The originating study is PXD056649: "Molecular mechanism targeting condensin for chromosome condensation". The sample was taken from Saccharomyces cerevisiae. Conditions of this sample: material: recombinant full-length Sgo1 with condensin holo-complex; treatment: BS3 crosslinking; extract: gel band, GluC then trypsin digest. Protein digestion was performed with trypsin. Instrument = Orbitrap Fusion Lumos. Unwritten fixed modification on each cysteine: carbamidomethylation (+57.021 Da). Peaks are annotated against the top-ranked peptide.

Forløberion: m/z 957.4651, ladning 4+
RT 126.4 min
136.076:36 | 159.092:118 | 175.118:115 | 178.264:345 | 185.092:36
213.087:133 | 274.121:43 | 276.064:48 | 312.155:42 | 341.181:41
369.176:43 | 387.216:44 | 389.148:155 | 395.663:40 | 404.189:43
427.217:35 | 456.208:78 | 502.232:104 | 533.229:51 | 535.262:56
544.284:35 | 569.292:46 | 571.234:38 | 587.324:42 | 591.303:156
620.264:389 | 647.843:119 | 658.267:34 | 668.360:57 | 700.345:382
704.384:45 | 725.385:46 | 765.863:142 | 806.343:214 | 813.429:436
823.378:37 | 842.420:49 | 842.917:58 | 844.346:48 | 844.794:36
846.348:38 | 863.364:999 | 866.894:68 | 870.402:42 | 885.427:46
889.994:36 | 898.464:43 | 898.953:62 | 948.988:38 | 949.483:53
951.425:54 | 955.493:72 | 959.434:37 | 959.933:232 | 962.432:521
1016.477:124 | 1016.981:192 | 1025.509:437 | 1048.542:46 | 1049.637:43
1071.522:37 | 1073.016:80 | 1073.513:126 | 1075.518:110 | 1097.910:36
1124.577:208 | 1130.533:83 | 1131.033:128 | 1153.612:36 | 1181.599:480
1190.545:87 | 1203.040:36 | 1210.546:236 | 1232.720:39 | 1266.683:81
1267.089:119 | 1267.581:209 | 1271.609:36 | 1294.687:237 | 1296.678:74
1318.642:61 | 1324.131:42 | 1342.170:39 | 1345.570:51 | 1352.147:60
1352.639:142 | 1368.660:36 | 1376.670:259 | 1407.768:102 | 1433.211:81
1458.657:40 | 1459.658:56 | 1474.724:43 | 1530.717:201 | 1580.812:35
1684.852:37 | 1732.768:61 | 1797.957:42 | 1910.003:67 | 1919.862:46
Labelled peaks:
159.09,imm W
175.12,y1
185.09,PD-CO internal
213.09,PD internal
274.12,LC internal
276.06,CD internal
312.16,PDV internal
341.18,PDK internal
369.18,PDVG internal
387.22,b3
389.15,LCD internal
404.19,y3
427.22,PTDI internal
456.21,DPDK internal
502.23,LLCD internal
533.23,y4
569.29,PDKDI internal
591.30,b11++
620.26,y5
647.84,b12++
668.36,PDKDIV internal
700.35,b6
704.38,b13++
765.86,y13++
806.34,y6
813.43,b7
823.38,y14++
863.36,y7
866.89,y15++
898.46,b16++
951.43,y16-NH3++
959.93,y16++
962.43,y8
1016.48,y17++
1016.98,y17++ isotope
1025.51,b9
1073.02,y18++
1073.51,y18++ isotope
1075.52,y9
1124.58,b10
1130.53,y19++
1131.03,y19++ isotope
1181.60,b11
1190.55,y10
1210.55,y20++
1266.68,a12
1267.09,y21++
1267.58,y21++ isotope
1294.69,b12
1318.64,y11
1352.15,y23++
1352.64,y23++ isotope
1376.67,b24++
1407.77,b13
1433.21,b25++
1530.72,y13
1732.77,y15
Plausible peptides: {"VMRPTDIPDVGLLCDLLWSDPDKDIVGWSENDR": "99%"}
Molecular formula: C167H260N44O55S2; Precursor error: -0.8 ppm; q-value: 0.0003; Source protein: Serine/threonine-protein phosphatase PP1-2 (GLC7, P32598); Order not shown by the fragments: V1-R3, P4-D6, P8-D9, P21-D22, N31-D32